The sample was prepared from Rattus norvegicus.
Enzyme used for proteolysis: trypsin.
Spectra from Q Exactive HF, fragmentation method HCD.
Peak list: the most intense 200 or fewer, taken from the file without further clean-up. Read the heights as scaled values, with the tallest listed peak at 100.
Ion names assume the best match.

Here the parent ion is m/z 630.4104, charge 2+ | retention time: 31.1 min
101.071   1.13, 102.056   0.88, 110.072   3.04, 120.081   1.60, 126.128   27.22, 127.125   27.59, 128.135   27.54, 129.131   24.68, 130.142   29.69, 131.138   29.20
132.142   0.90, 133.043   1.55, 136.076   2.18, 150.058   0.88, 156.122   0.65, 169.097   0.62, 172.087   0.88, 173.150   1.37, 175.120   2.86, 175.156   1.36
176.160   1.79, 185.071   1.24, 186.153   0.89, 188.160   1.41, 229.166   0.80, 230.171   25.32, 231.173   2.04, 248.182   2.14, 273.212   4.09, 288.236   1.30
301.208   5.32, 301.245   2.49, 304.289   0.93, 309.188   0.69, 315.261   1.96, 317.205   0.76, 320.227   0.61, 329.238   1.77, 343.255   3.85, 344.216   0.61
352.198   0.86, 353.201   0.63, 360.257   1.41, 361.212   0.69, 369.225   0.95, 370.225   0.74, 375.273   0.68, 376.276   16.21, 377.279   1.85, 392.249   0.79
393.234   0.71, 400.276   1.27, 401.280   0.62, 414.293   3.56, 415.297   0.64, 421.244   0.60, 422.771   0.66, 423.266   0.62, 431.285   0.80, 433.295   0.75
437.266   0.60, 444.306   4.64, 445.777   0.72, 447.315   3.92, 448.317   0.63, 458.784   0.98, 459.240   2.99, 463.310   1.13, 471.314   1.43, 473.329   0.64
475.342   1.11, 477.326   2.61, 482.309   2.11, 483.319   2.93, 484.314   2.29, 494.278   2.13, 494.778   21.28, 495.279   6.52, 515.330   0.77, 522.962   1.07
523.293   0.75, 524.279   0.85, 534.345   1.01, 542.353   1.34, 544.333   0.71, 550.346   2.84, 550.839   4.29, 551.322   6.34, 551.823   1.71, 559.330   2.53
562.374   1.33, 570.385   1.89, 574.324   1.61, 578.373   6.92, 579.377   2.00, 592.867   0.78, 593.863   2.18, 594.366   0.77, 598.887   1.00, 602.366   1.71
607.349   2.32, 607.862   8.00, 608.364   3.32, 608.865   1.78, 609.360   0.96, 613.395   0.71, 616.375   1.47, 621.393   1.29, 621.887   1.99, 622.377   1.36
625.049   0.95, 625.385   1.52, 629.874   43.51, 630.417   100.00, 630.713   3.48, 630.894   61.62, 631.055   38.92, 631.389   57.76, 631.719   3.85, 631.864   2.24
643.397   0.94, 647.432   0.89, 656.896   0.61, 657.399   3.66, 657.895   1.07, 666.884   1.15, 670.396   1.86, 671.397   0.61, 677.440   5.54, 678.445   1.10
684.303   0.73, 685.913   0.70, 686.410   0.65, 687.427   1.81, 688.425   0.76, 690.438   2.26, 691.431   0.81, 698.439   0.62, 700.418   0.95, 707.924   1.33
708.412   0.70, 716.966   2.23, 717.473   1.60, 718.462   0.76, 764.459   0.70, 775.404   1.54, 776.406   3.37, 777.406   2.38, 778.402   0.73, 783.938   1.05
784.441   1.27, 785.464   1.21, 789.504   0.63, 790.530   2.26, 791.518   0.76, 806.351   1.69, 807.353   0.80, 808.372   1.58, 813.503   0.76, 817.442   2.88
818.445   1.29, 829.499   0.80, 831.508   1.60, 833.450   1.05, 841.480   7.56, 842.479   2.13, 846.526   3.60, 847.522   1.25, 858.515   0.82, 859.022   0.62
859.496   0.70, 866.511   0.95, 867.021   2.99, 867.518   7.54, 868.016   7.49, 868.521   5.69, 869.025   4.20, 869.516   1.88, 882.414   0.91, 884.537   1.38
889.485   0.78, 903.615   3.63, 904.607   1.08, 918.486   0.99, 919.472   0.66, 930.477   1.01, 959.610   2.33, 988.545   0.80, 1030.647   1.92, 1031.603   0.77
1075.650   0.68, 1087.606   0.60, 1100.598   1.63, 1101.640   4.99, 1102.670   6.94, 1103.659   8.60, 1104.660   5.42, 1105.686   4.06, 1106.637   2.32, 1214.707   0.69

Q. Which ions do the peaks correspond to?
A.
101.071 imm(Q)
126.128 reporter ion
127.125 reporter ion
128.135 reporter ion
129.131 reporter ion
130.142 reporter ion
131.138 reporter ion
132.142 reporter ion 13C
230.171 whole tag
231.173 whole tag 13C
273.212 a1
301.208 b1
376.276 y1
377.279 y1 13C
414.293 b2
415.297 b2 13C
447.315 y2
448.317 y2 13C
542.353 b3
613.395 b4
621.887 parent-NH3(2+)
647.432 y4
700.418 b5
718.462 y5
813.503 b6
829.499 y6-NH3
846.526 y6
847.522 y6 13C
867.518 b7-NH3
868.521 b7-NH3 13C
884.537 b7
959.610 y7

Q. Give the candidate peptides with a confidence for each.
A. (+229.16)-AIQASLAK(+229.16) (high, 90%); (+229.16)-ALQASALK(+229.16) (very low, 5%)
The evidence is split between these peptides.

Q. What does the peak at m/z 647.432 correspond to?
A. The peak at m/z 647.432 is assigned to y4, which represents the last 4 residues (SLAK), charge 1+.